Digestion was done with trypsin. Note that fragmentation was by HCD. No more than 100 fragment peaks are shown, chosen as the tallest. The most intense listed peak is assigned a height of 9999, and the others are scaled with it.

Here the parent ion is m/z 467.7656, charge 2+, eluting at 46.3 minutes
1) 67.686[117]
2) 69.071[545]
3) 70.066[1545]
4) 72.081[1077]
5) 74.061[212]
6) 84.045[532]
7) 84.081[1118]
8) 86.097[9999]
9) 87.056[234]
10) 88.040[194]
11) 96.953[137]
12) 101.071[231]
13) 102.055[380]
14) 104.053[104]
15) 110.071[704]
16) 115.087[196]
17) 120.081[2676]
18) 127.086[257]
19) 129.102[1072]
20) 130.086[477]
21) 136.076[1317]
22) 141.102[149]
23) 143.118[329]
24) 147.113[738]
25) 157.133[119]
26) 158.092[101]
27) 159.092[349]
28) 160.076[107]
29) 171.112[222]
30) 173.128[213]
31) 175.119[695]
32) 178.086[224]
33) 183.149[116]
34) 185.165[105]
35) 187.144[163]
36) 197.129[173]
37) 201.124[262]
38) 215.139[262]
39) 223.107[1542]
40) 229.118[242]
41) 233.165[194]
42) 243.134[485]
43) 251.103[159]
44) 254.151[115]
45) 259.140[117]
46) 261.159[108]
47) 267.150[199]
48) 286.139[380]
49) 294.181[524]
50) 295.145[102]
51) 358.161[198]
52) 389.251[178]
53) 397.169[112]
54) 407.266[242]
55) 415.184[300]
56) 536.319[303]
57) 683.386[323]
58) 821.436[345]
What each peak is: 84.045 -> E-H2O immonium, 84.081 -> K-NH3 immonium, 86.097 -> L/I immonium, 88.040 -> D immonium, 102.055 -> E immonium, 120.081 -> F immonium, 129.102 -> y1-H2O, 130.086 -> y1-NH3, 143.118 -> a2, 147.113 -> y1, 171.112 -> b2, 201.124 -> int(DL-CO), 215.139 -> int(LE-CO), 229.118 -> int(DL), 233.165 -> int(LF-CO), 243.134 -> int(LE), 261.159 -> int(LF), 286.139 -> b3, 294.181 -> y2, 358.161 -> int(DLE), 389.251 -> y3-H2O, 407.266 -> y3, 415.184 -> int(GDLE), 821.436 -> y7
Leading candidate: IGDLELFK [0.80]